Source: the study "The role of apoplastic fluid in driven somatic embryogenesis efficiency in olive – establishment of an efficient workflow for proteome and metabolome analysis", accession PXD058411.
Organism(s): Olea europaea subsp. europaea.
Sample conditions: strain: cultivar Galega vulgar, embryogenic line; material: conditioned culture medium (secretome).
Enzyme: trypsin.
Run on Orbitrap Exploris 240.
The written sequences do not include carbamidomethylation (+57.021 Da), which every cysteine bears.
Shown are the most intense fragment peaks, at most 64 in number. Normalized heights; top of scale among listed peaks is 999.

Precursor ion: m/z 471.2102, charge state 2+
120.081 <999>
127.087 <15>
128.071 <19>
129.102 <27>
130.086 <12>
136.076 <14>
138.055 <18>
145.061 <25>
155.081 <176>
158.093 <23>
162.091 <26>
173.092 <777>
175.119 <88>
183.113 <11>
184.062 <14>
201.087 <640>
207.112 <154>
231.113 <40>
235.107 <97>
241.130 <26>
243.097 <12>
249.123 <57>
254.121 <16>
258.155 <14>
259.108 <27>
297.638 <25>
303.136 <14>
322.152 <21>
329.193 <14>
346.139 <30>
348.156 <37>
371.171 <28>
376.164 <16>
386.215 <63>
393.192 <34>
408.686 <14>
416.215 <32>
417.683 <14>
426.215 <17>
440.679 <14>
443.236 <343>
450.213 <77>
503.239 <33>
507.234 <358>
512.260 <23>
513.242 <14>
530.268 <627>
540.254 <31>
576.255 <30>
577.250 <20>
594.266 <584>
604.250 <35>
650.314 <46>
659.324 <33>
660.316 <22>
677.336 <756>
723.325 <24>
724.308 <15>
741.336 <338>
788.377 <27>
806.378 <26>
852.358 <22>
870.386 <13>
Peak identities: y1 (175.119) | y2 (322.152) | y3 (393.192) | y4 (450.213) | y5 (507.234) | y5(2+) (254.121) | y6 (594.266) | y6(2+) (297.638) | y7 (741.336) | y7(2+) (371.171) | b2 (201.087) | b3 (348.156) | y1-NH3 (158.093) | y2-CH4SO (258.155) | y3-CH4SO (329.193) | y3-NH3 (376.164) | y4-CH4SO (386.215) | y5-CH4SO (443.236) | y6-CH4SO (530.268) | y6-H2O (576.255) | y7-CH4SO (677.336) | y7-H2O (723.325) | y7-NH3 (724.308) | y8-CH4SO (806.378) | a2 (173.092) | SG internal (145.061) | FS-CO internal (207.112) | FS internal (235.107) | imm. F (120.081)
Matches:
#1 AEFSGGAM[Oxidation]R, very strong, 99%
Mods: oxidation on M8
Chemical formula: C38H60N12O14S
Precursor error: -1.5 ppm
Backbone bonds with an ion: 7 of 8
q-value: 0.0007
Protein: Cytochrome b561 and DOMON domain-containing At3g25290-like (OLEA9_A029057, A0A8S0QED5)
Order not fixed by the main ion series: A1-E2